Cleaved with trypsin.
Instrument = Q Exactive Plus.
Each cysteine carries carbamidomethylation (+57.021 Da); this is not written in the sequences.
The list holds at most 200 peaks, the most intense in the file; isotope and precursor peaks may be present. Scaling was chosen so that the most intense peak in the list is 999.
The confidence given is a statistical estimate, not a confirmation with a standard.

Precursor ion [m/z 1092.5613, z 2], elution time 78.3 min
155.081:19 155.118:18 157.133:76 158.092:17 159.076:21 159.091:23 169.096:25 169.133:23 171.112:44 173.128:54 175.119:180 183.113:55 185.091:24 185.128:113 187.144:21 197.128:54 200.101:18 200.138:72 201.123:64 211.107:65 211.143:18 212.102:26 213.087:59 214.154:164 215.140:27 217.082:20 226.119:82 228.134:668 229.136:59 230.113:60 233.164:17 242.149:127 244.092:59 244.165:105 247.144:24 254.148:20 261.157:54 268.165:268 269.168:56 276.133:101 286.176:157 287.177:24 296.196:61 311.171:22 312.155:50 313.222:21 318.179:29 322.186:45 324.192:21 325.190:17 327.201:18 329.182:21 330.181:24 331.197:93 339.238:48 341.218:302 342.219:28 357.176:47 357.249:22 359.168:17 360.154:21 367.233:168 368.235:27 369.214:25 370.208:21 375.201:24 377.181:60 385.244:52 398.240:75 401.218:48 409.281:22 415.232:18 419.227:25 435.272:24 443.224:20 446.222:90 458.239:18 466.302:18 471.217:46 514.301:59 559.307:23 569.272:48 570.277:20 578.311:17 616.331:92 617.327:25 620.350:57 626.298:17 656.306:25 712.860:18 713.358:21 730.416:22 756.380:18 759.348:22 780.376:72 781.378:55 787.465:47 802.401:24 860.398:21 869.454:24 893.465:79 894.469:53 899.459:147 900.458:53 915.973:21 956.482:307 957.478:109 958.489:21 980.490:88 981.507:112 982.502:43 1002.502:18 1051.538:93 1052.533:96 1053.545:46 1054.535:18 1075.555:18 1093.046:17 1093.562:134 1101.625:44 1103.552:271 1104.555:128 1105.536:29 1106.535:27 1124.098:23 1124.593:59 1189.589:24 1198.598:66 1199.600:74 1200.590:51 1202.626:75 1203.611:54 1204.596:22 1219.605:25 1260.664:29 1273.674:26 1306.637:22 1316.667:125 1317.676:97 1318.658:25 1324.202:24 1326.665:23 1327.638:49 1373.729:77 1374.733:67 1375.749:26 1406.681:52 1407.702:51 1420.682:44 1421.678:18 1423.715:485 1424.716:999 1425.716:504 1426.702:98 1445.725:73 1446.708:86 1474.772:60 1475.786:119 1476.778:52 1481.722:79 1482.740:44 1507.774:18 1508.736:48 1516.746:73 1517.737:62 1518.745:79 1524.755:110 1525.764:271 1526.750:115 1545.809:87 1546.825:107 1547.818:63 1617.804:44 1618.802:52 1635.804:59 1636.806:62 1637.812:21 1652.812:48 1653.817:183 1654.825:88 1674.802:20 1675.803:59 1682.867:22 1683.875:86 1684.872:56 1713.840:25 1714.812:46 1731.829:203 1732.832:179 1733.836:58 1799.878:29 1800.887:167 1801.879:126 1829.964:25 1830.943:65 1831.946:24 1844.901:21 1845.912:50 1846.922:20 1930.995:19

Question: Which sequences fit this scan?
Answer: ALTVFQTPQFASLCGQIFR, 0.90

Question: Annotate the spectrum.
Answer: 157.13 is a2 | 158.09 is y1-NH3 | 175.12 is y1 | 185.13 is b2 | 268.17 is b3-H2O | 269.17 is b3-H2O iso1 | 286.18 is b3 | 287.18 is b3 iso1 | 322.19 is y2 | 357.25 is a4 | 359.17 is internal FQT-H2O | 367.23 is b4-H2O | 368.24 is b4-H2O iso1 | 375.20 is internal VFQ | 377.18 is internal FQT | 385.24 is b4 | 419.23 is internal FASL | 435.27 is y3 | 514.30 is b5-H2O | 620.35 is y5 | 780.38 is y6 | 781.38 is y6 iso1 | 893.47 is y7 | 894.47 is y7 iso1 | 980.49 is y8 | 1051.54 is y9 | 1052.53 is y9 iso1 | 1053.55 is y9 iso2 | 1198.60 is y10 | 1199.60 is y10 iso1 | 1326.67 is y11 | 1406.68 is y12-NH3 | 1423.72 is y12 | 1524.76 is y13 | 1635.80 is y14-NH3 | 1636.81 is y14-NH3 iso1 | 1637.81 is y14-NH3 iso2 | 1652.81 is y14 | 1731.83 is b16-H2O | 1732.83 is b16-H2O iso1 | 1733.84 is b16-H2O iso2 | 1799.88 is y15 | 1845.91 is b17-NH3 | 1846.92 is b17-NH3 iso1

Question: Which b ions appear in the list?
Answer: b2, b3 and b4.

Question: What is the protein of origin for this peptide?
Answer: Mob1/phocein family protein (PTTT1_LOCUS14843, A0A8J9T2R6), residues 96 to 114.

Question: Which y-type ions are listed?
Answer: y1, y2, y3, y5, y6, y7, y8, y9, y10, y11, y12, y13, y14 and y15.